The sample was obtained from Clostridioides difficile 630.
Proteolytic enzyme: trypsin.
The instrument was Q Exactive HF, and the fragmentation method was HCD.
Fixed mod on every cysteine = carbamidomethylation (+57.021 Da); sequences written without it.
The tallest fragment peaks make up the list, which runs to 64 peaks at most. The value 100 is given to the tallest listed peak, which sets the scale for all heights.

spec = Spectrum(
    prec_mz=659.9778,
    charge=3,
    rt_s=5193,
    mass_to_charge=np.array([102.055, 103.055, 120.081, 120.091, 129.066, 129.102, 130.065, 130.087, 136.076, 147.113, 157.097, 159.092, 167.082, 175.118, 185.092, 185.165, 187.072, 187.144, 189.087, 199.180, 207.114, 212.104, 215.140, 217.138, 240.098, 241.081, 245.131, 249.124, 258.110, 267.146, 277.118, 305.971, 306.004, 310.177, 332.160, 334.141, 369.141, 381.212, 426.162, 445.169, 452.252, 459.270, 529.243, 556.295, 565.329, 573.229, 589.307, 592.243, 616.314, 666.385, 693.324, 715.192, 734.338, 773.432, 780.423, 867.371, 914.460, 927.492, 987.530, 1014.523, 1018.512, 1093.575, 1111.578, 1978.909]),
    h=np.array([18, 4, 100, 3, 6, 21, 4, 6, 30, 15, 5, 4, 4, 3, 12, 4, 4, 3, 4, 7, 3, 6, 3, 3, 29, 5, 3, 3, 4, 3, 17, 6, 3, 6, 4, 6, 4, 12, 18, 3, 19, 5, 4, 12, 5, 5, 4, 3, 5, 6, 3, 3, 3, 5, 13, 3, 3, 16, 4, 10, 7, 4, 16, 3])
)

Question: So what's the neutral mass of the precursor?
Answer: Applying (m/z − 1.00728) × 3 yields 1976.912 Da.

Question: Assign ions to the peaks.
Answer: a1+ = 102.06, immonium F = 120.08, y1-H2O+ = 129.10, y1-NH3+ = 130.09, immonium Y = 136.08, y1+ = 147.11, internal PS-CO = 157.10, internal PS-H2O = 167.08, internal PS = 185.09, internal EG = 187.07, internal TI-CO = 187.14, internal TI = 215.14, b2-H2O+ = 240.10, b2-NH3+ = 241.08, internal FE-CO = 249.12, b2+ = 258.11, internal FE = 277.12, y2+ = 310.18, internal PSF = 332.16, internal EGF = 334.14, b3-H2O+ = 369.14, y3+ = 381.21, b4-H2O+ = 426.16, y4+ = 452.25, y10++ = 556.30, y5+ = 565.33, b5-H2O+ = 573.23, y6+ = 666.39, y7+ = 780.42, y8+ = 927.49, y9+ = 1014.52, y10-H2O+ = 1093.58, y10+ = 1111.58

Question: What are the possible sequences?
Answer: EQEGFFEPSFNTIAAYK (confidence 0.99)